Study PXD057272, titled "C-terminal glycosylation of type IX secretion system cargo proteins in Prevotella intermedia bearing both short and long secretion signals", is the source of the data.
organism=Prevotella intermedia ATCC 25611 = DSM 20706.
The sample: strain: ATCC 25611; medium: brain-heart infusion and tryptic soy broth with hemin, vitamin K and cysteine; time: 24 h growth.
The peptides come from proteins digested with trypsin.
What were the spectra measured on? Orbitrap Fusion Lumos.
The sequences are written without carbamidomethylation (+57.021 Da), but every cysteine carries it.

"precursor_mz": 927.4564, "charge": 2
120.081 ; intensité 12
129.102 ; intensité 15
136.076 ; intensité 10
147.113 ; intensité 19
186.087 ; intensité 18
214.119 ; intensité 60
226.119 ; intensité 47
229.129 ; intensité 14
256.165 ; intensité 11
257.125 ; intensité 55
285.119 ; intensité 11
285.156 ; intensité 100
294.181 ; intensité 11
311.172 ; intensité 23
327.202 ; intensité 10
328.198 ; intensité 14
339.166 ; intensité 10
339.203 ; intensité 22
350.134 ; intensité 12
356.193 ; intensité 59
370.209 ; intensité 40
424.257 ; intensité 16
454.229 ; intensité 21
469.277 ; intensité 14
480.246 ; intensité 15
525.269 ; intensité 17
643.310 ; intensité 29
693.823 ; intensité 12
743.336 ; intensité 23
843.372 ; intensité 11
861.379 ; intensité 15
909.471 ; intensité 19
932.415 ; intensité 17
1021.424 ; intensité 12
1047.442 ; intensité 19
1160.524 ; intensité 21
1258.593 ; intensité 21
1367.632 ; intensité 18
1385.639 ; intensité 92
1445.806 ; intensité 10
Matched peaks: 147.113 = y1, 294.181 = y2, 480.246 = y4, 643.310 = y5, 861.379 = y6, 932.415 = y7, 1047.442 = y8, 1160.524 = y9, 1385.639 = y11, 214.119 = b2, 285.156 = b3, 356.193 = b4, 469.277 = b5, 129.102 = y1-H2O, 843.372 = y6-H2O, 1367.632 = y11-H2O, 339.166 = b4-NH3, 328.198 = a4, 186.087 = internal NA, 226.119 = internal PQ, 256.165 = internal AAL, 257.125 = internal NAA, 339.203 = internal LPQ, 350.134 = internal YDA, 370.209 = internal NAAL, 454.229 = internal PQID, 525.269 = internal PQIDA, 743.336 = internal PQIDAW[+31.9898], 120.081 = imm F, 136.076 = imm Y
Best hit: VNAALPQIDAW[+31.9898]YDAFK
Estimated confidence: 90%
Next best: none
Formula: C86H124N20O26 | Monoisotopic mass: 1852.8996 Da | Share of listed intensity explained: 85% | Bonds covered: 12 of 15 | Precursor neutral mass: 1852.898 Da